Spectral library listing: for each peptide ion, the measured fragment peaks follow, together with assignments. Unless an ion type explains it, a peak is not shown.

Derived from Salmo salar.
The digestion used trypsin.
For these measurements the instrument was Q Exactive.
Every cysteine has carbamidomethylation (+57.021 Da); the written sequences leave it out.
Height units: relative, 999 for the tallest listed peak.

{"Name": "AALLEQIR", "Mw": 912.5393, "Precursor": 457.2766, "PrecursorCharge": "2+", "mz": [256.165, 288.202, 371.191, 399.231, 527.294, 528.278, 545.303, 658.387, 754.442, 771.470], "height": [261, 472, 94, 26, 102, 127, 619, 999, 32, 753], "ann": ["b3", "y2", "int(LEQ)", "y3-NH3", "y4-H2O", "y4-NH3", "y4", "y5", "y6-NH3", "y6"]}
Estimated confidence: very likely, 90%
Other possibilities: AALLQEIR, long shot, 10%

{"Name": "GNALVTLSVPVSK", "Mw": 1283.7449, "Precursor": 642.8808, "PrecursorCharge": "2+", "mz": [172.072, 234.146, 243.109, 284.160, 339.165, 356.192, 383.227, 430.266, 529.331, 616.368, 729.452, 830.497, 929.573], "height": [431, 256, 684, 209, 87, 144, 114, 999, 76, 143, 97, 358, 202], "ann": ["b2", "y2", "b3", "int(SVP)", "b4-NH3", "b4", "int(SVPV)", "y4", "y5", "y6", "y7", "y8", "y9"]}
Estimated confidence: near certain, 99%